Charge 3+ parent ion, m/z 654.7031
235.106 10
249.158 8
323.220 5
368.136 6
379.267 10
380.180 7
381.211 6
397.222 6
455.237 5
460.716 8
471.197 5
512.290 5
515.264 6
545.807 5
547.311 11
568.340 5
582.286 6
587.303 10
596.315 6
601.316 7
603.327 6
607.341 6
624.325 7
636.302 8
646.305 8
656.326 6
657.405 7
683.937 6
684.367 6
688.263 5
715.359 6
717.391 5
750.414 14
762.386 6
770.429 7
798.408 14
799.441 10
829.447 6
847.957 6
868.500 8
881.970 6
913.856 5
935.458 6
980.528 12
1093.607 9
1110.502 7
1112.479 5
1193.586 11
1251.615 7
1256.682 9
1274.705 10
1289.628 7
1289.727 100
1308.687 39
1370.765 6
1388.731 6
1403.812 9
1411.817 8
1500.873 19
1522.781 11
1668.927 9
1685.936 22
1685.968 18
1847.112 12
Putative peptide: YLWPIPVLNLNLQHNK (good, 90%)
Formula: C94H144N24O22
Calculated monoisotopic mass: 1961.0887 Da
Error: -0.6 ppm
Matched intensity: 29%
Bonds covered: 5 of 15
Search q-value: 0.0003
Source protein: Meckelin (Tmem67, Q8BR76)
Organism: Mus musculus
Residues the ladder does not order: Y1-L2, W3-I5, N9-K16
Ion assignments: 980.528 -> y8 | 1093.607 -> y9 | 547.311 -> y9++ | 1289.727 -> y11 | 1685.936 -> y14 | 770.429 -> b6 | 1668.927 -> y14-NH3 | 249.158 -> a2 | 397.222 -> int LWP

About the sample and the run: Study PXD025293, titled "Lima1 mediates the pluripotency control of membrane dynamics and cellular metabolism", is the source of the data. The analysed material came from Mus musculus. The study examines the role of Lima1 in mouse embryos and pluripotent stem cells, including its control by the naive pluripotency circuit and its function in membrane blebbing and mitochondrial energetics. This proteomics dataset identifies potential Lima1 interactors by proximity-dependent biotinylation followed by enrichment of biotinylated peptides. Proximity-biotinylated lysates (1 mg) digested with LysC/trypsin; biotinylated peptides enriched with anti-biotin antibody beads; C18 Stage tips; nanoElute C18 90 min gradient; timsTOF Pro positive mode PASEF. The sample: treatment: proximity-dependent biotinylation of Lima1 interactors; extract: anti-biotin antibody enrichment of biotinylated peptides. The digesting enzyme was trypsin. MS instrument: timsTOF Pro. The software merged each recognised isotope cluster into one peak at charge 1.